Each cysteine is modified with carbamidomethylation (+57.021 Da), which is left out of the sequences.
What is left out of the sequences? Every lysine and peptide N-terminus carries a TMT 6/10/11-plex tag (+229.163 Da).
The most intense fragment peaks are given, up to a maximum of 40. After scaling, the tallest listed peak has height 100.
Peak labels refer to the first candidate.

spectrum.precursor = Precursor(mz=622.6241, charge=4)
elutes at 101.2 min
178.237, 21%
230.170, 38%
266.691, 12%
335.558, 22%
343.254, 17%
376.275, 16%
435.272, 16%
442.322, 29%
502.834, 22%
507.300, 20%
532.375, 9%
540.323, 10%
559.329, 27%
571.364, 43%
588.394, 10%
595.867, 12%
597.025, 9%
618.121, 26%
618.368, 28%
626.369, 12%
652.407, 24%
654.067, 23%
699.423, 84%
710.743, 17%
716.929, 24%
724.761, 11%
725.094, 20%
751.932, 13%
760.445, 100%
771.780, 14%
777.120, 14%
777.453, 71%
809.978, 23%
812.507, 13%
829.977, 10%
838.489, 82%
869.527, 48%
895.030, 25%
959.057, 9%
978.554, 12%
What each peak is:
- 376.275: y1
- 532.375: y2
- 266.691: y2++
- 502.834: y4++
- 335.558: y4+++
- 595.867: y6++
- 652.407: y7++
- 435.272: y7+++
- 716.929: y8++
- 760.445: y9++
- 507.300: y9+++
- 809.978: y10++
- 540.323: y10+++
- 838.489: y11++
- 559.329: y11+++
- 895.030: y12++
- 597.025: y12+++
- 959.057: y13++
- 343.254: b1
- 442.322: b2
- 571.364: b3
- 699.423: b4
- 812.507: b5
- 869.527: b6
- 978.554: b14++
- 751.932: y9-NH3++
- 829.977: y11-NH3++
- 618.121: precursor-H2O++++
- 618.368: precursor-NH3++++
- 230.170: tag ion
Potential peptides:
* LVEQLGVSELADKDRK (very strong, 99%)
Chemical formula: C101[13C]12H194N25[15N]3O33
Calculated monoisotopic mass: 2486.4677 Da
Precursor error: -0.2 ppm
Explained intensity: 79%
Bonds covered: 13 of 15
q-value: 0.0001
Protein match: acetyl-CoA carboxylase (ACACB, A0ABI8AE72)
Protein positions: 2256-2271
Measured neutral mass: 2486.467 Da

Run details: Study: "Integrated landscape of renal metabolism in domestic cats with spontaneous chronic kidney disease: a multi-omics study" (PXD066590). The sample was taken from Felis catus. Sample conditions: material: kidney medulla. The protein sample was treated with trypsin for digestion. Acquisition was done on Orbitrap Fusion Lumos.